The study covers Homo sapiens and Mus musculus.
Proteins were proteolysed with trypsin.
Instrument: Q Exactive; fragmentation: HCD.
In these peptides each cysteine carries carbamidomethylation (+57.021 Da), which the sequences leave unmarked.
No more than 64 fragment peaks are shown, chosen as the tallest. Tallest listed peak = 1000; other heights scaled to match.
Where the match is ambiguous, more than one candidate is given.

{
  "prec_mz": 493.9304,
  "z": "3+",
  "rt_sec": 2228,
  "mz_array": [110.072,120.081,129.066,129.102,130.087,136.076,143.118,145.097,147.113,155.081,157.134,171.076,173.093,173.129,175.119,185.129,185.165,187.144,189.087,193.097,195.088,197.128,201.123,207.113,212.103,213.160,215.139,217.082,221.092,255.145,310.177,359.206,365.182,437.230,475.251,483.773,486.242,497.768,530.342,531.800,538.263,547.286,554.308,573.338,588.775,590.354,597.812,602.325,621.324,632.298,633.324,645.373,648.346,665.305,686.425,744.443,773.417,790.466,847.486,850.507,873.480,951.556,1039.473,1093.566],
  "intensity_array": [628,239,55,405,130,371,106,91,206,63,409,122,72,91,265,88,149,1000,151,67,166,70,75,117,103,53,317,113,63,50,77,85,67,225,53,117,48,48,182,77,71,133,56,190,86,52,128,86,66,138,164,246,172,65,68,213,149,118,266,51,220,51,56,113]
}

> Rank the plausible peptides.
TLATGYEVDGGKLR [near certain]

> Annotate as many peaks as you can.
y(1) = 175.119, y(5) = 530.342, y(6) = 645.373, y(7) = 744.443, y(8) = 873.480, y(10) = 1093.566, y(10)²⁺ = 547.286, y(11)²⁺ = 597.812, y(12)²⁺ = 633.324, b(2) = 215.139, b(2)-H2O = 197.128, a(2) = 187.144, Y immonium = 136.076